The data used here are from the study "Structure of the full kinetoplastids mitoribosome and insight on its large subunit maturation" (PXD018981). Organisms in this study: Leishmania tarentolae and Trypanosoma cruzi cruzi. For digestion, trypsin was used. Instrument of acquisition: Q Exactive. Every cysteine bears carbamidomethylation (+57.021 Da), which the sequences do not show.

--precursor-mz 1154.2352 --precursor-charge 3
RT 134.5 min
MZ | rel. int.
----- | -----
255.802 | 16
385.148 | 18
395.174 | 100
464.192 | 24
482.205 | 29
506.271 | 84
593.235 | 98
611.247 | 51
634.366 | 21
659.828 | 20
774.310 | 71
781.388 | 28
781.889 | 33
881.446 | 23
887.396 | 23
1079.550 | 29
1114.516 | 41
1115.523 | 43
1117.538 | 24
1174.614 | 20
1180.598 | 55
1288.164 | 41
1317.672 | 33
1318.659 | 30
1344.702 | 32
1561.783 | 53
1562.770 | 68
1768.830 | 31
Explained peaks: 395.174: b3, 464.192: b4-H2O, 482.205: b4, 506.271: y4, 593.235: b5-H2O, 611.247: b5, 634.366: y5, 774.310: b6, 781.388: y13^2, 781.889: y13^2+i, 887.396: b7, 1079.550: y9, 1114.516: b9, 1115.523: b9+i, 1117.538: y19^2, 1180.598: y10, 1317.672: y11, 1561.783: y13
Interpretation: (pyro)-QPWSEYINLLTKEDAQPFHTTSQEKPAYR (confidence 90%)
Molecular formula: C157H230N40O49
Error: +3.0 ppm
Backbone bonds with an ion: 13 of 28
Protein match: Mitochondrial ribosomal protein S18 (LtaPh_3623400, A0A640KWC9)
Precursor neutral mass: 3459.684 Da
Order taken from the database: Q1-W3, N8-L9, T11-Q16, P17-F18, T21-E24, P26-R29